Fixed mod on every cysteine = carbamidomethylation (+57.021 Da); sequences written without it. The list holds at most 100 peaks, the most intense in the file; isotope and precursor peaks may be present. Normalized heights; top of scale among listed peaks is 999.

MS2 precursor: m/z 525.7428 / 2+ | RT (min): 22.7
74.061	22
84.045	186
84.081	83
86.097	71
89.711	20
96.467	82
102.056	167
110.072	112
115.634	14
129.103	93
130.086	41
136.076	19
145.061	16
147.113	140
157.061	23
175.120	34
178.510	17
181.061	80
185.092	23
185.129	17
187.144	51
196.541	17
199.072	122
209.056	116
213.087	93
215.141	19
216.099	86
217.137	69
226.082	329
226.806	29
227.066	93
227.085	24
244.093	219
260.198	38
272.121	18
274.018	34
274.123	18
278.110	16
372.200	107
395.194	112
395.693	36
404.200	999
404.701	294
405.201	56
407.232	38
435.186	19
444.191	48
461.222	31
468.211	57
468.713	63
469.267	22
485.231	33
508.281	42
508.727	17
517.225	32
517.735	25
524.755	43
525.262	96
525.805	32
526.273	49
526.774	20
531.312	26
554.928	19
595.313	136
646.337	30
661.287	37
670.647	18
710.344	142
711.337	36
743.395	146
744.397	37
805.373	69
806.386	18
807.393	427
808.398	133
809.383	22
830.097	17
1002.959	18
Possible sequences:
  ENPDSTM[Oxidation]IK, 99%
Monoisotopic mass: 1049.4699 Da
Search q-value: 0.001
Taxon: Pristionchus pacificus
Order taken from the database: none
Fragment ions: y7^2+ (404.200) | y7 (807.393) | b2-H2O (226.082) | y7^2+ 13C (404.701) | b2 (244.093) | E-H2O immonium (84.045) | a1 (102.056) | y7-CH4SO (743.395) | y6 (710.344) | y1 (147.113) | y5 (595.313) | y7 13C (808.398) | y7-H2O^2+ (395.194) | y7-CH4SO^2+ (372.200) | y1-H2O (129.103) | b2-NH3 (227.066) | int. PD (213.087) | a2 (216.099) | K-NH3 immonium (84.081) | L/I immonium (86.097) | y7^2+ 13C2 (405.201) | y4 (508.281) | y1-NH3 (130.086) | y2 (260.198) | y3 (407.232) | int. PDSTM[Oxidation]I (661.287) | y7-CH4SO 13C (744.397) | y7-H2O^2+ 13C (395.693) | precursor-NH3^2+ (517.225) | y8^2+ (461.222) | y5-CH4SO (531.312) | b2-H2O 13C (227.085) | int. PD-CO (185.092) | T immonium (74.061)

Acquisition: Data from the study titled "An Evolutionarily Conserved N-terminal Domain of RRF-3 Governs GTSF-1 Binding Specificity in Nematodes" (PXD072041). The study covers Caenorhabditis briggsae and Pristionchus pacificus. Sample details: material: whole animals (gravid adults); genotype: wild type; treatment: IgG control (rabbit IgG); time: adult; extract: immunoprecipitation. The peptides result from digestion with trypsin. For these measurements the instrument was Q Exactive Plus and fragmentation was done by HCD.